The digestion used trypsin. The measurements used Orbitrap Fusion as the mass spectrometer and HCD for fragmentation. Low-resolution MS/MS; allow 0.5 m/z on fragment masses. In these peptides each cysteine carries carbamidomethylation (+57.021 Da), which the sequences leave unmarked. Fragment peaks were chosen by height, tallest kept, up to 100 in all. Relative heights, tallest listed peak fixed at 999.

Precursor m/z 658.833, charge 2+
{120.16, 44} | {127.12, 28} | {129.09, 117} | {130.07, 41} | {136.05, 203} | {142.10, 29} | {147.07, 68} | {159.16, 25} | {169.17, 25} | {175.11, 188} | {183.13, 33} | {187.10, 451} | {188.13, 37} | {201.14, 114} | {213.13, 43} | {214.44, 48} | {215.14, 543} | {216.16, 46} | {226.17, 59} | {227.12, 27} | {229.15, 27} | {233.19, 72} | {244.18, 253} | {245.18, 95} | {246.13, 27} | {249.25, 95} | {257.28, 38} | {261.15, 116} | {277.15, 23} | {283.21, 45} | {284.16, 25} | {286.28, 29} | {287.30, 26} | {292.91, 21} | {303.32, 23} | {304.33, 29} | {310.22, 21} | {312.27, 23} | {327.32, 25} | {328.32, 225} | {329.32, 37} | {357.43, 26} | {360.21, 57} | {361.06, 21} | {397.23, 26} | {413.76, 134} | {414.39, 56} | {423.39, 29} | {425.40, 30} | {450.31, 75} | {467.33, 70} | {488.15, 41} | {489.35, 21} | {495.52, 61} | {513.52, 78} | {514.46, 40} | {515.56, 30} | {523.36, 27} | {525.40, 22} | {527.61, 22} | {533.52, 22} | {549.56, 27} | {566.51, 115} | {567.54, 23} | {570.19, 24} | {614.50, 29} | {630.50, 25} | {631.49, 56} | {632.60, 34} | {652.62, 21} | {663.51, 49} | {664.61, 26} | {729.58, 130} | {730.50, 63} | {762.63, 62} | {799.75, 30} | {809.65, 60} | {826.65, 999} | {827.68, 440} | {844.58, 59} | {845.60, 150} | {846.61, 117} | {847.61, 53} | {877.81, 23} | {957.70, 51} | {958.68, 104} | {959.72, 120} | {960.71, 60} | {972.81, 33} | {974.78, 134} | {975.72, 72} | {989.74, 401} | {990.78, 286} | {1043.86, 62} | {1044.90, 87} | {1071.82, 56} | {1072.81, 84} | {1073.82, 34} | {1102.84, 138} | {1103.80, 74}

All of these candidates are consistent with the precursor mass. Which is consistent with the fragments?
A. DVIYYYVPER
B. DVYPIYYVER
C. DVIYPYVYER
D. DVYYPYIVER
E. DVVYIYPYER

C
Looking at matched b and y ions, we get 10 for A, 6 for B, 12 for C, 4 for D and 5 for E.

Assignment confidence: 99%
Peak annotations: 175.11 is y1, 304.33 is y2, 467.33 is y3, 566.51 is y4, 729.58 is y5, 826.65 is y6, 989.74 is y7, 1102.84 is y8, 215.14 is b2, 328.32 is b3, 187.10 is a2, 136.05 is immonium Y, 567.54 is y4 M+1, 730.50 is y5 M+1, 827.68 is y6 M+1, 990.78 is y7 M+1, 1103.80 is y8 M+1